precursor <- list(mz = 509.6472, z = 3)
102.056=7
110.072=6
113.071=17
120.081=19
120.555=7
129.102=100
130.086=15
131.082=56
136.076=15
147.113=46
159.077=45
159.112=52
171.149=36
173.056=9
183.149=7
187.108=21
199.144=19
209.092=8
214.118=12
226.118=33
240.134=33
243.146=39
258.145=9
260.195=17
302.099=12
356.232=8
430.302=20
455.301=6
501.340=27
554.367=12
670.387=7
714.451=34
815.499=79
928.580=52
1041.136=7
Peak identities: 147.11 is y1+ +K, 260.20 is y2+ +L, 430.30 is y4+ +GL, 501.34 is y5+ +A, 714.45 is y8+ +GGV, 815.50 is y9+ +T, 928.58 is y10+ +L, 159.08 is b2+ +AS, 258.15 is b3+ +V, 129.10 is y1-H2O+, 130.09 is y1-NH3+, 240.13 is b3-H2O+, 131.08 is a2+, 159.11 is SV-CO internal, 171.15 is VV-CO internal, 187.11 is SV internal, 199.14 is VV internal, 214.12 is VN internal, 243.15 is NK internal, 356.23 is NKL internal, 455.30 is VNKL internal
Ranking:
1. ASVVNKLTGGVAGLLK (high, 99%)
Chemical formula: C68H123N19O20
Calculated mass: 1525.9192 Da
Mass error: +0.4 ppm
Share of listed intensity explained: 82%
Cleavages seen: 9 of 15
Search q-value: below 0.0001
Residues the ladder does not order: A1-S2, V4-K6, G9-V11, G13-L14

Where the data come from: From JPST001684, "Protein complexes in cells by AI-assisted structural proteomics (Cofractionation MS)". The sample comes from Bacillus subtilis subsp. subtilis str. 168. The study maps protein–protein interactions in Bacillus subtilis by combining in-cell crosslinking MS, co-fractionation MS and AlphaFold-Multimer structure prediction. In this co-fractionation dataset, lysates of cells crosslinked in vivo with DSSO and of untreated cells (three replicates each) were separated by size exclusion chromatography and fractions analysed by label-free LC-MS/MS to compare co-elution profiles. Sample details: strain: 168. The enzyme used for digestion was trypsin. The instrument used was Q Exactive.